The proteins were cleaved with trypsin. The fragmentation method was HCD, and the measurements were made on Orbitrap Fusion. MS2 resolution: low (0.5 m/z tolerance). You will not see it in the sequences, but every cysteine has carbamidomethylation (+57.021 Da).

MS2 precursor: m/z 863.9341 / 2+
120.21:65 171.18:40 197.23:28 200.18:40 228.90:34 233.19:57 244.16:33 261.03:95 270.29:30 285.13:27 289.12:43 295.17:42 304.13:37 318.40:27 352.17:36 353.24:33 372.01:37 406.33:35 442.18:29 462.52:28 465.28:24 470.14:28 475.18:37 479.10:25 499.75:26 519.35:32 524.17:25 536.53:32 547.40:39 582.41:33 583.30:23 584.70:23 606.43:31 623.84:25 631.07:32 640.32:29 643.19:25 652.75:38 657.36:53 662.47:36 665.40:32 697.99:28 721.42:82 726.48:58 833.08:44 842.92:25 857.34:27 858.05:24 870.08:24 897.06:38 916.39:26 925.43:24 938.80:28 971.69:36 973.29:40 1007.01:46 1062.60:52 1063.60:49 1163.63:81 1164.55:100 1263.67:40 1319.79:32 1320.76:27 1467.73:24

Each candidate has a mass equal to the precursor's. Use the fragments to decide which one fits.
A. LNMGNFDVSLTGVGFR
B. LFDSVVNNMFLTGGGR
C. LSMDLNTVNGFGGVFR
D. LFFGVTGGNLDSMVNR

Option D, LFFGVTGGNLDSMVNR.

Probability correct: 99%
Labelled peaks:
120.21  imm. F
233.19  a2
261.03  b2
289.12  y2
465.28  b4
475.18  y8(2+)
519.35  y4
582.41  y11(2+)
606.43  y5
665.40  b6
721.42  y6
1062.60  y10
1163.63  y11
1319.79  y13
1320.76  y13 M+1